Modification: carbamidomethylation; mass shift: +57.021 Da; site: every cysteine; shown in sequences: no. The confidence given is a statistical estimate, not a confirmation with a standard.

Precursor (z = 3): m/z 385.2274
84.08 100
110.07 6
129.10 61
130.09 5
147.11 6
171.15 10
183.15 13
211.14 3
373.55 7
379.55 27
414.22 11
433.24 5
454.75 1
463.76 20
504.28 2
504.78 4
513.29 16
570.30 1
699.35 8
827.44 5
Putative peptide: KVVKEHTGQK
Match probability: 0.99
Formula: C50H88N16O15 | Monoisotopic mass: 1152.6615 Da | Backbone bonds with an ion: 7 of 9 | Protein's organism: Pseudomonas putida | Observed mass: 1152.660 Da | Order not fixed by the main ion series: T7-Q9
Peaks accounted for: 84.08 is immonium K-17; 110.07 is immonium H; 129.10 is y1-18; 130.09 is y1-17; 147.11 is y1; 211.14 is b2-17; 379.55 is precursor-17^3+; 414.22 is y7^2+; 433.24 is y4; 454.75 is y8-18^2+; 463.76 is y8^2+; 504.28 is b9^2+; 504.78 is y9-17^2+; 513.29 is y9^2+; 570.30 is y5; 699.35 is y6; 827.44 is y7

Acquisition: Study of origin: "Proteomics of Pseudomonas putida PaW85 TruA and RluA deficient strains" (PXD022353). The sample was taken from Pseudomonas putida KT2440. Sample conditions: strain: PaW85 (KT2440 isogenic); material: whole cells; genotype: wild type; medium: M9 glucose + casamino acids; time: mid-log phase. Proteolytic enzyme: trypsin. Recorded on LTQ Orbitrap XL.